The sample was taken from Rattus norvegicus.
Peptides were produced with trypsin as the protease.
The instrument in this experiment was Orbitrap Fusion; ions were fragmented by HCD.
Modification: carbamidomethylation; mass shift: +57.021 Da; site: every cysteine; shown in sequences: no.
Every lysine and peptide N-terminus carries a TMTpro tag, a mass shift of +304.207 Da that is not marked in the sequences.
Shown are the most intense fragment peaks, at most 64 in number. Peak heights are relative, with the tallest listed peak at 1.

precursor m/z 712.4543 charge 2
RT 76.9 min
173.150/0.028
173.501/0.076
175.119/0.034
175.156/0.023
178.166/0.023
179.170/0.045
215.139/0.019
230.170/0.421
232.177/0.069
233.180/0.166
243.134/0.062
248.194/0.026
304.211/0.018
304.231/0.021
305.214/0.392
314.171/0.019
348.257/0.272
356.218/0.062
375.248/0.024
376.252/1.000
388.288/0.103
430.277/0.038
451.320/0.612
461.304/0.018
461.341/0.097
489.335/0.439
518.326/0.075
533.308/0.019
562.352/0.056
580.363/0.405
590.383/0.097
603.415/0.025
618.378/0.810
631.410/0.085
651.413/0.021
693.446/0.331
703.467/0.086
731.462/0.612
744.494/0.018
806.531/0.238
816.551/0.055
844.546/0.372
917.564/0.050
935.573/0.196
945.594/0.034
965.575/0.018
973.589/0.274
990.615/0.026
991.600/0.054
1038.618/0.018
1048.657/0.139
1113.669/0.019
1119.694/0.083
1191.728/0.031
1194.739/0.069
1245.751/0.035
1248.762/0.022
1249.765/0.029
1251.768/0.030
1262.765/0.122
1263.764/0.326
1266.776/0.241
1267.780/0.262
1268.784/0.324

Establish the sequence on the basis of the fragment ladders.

A precursor at m/z 712.4543 with charge 2+ means a neutral mass of 1422.894 Da.

y-ion ladder, read starting at the C-terminus, from H2O plus a proton (19.018):
y1 451.320: +432.302 = K(+304.21)
y2 580.363: +129.043 = E
y3 693.446: +113.083 = L/I
y4 806.531: +113.085 = L/I
y5 935.573: +129.042 = E
y6 1048.657: +113.084 = L/I
MH+ exceeds the last y ion by 375.24, corresponding to A with the terminal +304.21

Reading from the N-terminal end, the b series starts at a proton (1.007):
b1 376.252: +375.245 = A with the terminal +304.21
b2 489.335: +113.083 = L/I
b3 618.378: +129.043 = E
b4 731.462: +113.084 = L/I
b5 844.546: +113.084 = L/I
b6 973.589: +129.043 = E
The last b ion falls 432.30 short of MH+ minus water, which corresponds to K(+304.21)

Spectrum assigned to AIELLEK (calc. 1422.894 Da). Telling L from I takes more than these masses.

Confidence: high
Competing matches: ALELLEK, very low
Fragment ions, taking the likeliest candidate: 451.320 -> y1 | 580.363 -> y2 | 693.446 -> y3 | 806.531 -> y4 | 935.573 -> y5 | 1048.657 -> y6 | 376.252 -> b1 | 489.335 -> b2 | 618.378 -> b3 | 731.462 -> b4 | 844.546 -> b5 | 973.589 -> b6 | 562.352 -> y2-H2O | 917.564 -> y5-H2O | 348.257 -> a1 | 461.341 -> a2 | 590.383 -> a3 | 703.467 -> a4 | 816.551 -> a5 | 945.594 -> a6 | 215.139 -> int IE-CO | 243.134 -> int IE | 356.218 -> int IEL | 305.214 -> cleaved tag
Probable second peptide in the scan: GVGIISEGNETVEDIAAR, 3+, precursor 712.05. Ions: 175.119 -> y1 | 430.277 -> y4 | 461.304 -> b2 | 518.326 -> b3 | 631.410 -> b4 | 744.494 -> b5